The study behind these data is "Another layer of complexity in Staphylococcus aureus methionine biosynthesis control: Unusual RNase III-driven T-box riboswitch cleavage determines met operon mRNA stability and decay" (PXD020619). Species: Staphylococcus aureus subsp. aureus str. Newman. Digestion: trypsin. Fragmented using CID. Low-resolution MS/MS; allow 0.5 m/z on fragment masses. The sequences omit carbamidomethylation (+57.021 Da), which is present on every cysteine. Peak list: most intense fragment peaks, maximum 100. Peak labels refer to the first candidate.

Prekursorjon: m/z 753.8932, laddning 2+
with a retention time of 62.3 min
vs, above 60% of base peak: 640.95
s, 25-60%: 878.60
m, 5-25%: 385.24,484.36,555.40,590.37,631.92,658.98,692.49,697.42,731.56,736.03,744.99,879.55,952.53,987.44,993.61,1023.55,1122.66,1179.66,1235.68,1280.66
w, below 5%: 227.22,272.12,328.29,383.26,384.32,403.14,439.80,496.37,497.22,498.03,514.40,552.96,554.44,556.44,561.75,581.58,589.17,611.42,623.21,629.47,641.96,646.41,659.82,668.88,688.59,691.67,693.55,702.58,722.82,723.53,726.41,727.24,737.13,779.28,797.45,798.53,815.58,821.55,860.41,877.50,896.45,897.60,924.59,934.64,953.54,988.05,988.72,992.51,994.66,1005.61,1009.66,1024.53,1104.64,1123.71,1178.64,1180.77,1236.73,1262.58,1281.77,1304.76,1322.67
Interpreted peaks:
272.12  y2
385.24  y3 or b4
439.80  y8^2
484.36  y4
555.40  y5
556.44  y5+i
590.37  y11^2
611.42  b6-H2O
629.47  b6
631.92  y12-H2O^2
640.95  y12^2
692.49  y6
693.55  y6+i
697.42  y13^2
744.99  precursor-H2O^2
797.45  b8-H2O
798.53  b8-H2O+i
821.55  y7
878.60  y8
879.55  y8+i
952.53  b9
953.54  b9+i
993.61  y9
994.66  y9+i
1023.55  b10
1024.53  b10+i
1122.66  y10 or b11
1179.66  y11
1180.77  y11+i
1235.68  b12
1236.73  b12+i
1280.66  y12
1281.77  y12+i
1322.67  b13
Peptide matches:
  LLTGEDGEHAVLSR[Label:13C(6)15N(4)] | 99%
Mods: a heavy SILAC label on R14; Formula: C57[13C]6H105N15[15N]4O23; Share of listed intensity explained: 76%; Bond coverage: 11 of 13; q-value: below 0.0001; Organism: Staphylococcus aureus